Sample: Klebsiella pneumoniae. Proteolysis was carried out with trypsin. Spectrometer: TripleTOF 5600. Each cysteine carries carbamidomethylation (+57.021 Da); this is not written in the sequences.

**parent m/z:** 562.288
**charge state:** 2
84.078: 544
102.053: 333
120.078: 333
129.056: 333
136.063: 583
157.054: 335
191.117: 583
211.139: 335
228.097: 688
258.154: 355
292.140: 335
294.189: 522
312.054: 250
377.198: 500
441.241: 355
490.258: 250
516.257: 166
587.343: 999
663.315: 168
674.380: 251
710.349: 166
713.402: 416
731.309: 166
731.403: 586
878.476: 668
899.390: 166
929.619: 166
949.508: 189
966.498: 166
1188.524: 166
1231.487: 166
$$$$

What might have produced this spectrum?
SSAFGSPITEK (near certain)

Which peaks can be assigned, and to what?
imm F 120.078
b3-18 228.097
y3 377.198
internal PITE 441.241
y5 587.343
y6 674.380
y7-18 713.402
y7 731.403
y8 878.476
y9 949.508

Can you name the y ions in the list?
y3, y5, y6, y7, y8 and y9.

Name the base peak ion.
The peak at m/z 587.343 is y5: the last 5 residues (PITEK), charge 1+.

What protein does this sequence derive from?
Acid phosphatase (KPZU09_21250, A0A919HPN5), residues 98 to 108; number of other genes with the same peptide: 4.

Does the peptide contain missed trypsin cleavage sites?
Missed sites: 0.